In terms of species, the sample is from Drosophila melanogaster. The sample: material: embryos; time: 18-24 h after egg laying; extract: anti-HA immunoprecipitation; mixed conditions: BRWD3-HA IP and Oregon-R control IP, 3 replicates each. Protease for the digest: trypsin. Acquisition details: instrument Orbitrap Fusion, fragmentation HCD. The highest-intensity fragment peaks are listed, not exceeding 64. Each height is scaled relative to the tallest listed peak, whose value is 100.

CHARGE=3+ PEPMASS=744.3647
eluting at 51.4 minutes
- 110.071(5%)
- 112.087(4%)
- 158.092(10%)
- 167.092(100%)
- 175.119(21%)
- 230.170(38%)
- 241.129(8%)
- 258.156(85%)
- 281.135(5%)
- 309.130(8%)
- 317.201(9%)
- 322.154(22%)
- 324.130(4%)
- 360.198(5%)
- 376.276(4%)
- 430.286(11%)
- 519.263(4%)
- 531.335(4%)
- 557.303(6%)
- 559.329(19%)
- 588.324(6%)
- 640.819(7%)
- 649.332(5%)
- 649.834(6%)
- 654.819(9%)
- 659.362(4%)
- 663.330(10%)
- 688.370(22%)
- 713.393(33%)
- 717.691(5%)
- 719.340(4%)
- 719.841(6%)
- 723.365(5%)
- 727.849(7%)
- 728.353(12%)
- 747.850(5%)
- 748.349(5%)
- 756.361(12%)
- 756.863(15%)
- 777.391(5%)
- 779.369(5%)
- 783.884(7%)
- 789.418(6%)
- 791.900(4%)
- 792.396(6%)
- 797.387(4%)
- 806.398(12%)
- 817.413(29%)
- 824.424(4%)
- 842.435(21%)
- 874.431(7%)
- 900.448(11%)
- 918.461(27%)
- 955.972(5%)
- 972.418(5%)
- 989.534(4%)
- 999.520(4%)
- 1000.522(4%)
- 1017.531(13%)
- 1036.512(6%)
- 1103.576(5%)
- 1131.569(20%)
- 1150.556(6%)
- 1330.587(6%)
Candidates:
#1 [TMT6plex]-SLEEETVNH[Carbamidomethyl]EGVLADM[Oxidation]R (90%)
Modifications: a TMT 6/10/11-plex tag on the N-terminus, carbamidomethylation on H9 and oxidation on M16
Elemental formula: C89[13C]4H152N25[15N]O35S
Error: -0.7 ppm
Matched intensity: 68%
Backbone bonds with an ion: 13 of 16
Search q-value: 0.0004
Order not shown by the fragments: V12-D15
Labelled peaks: 110.07 imm(H), 112.09 imm(R-NH3), 158.09 y1-NH3, 175.12 y1, 230.17 whole tag, 258.16 y2-CH4SO, 317.20 b1, 322.15 y2, 430.29 b2, 531.34 a3, 557.30 y5-CH4SO, 559.33 b3, 654.82 b9-NH3++, 663.33 b9++, 688.37 b4, 713.39 y7-CH4SO, 719.34 b10-NH3++, 719.84 b10-NH3++ iso1, 727.85 b10++, 747.85 b11-NH3++, 748.35 b11-NH3++ iso1, 756.36 b11++, 756.86 b11++ iso1, 777.39 y7, 789.42 a5, 797.39 b12-NH3++, 817.41 b5, 842.44 y8-CH4SO, 900.45 b6-H2O, 918.46 b6, 989.53 a7, 999.52 b7-H2O, 1000.52 b7-H2O iso1, 1017.53 b7, 1036.51 y9-CH4SO, 1103.58 a8, 1131.57 b8, 1150.56 y10-CH4SO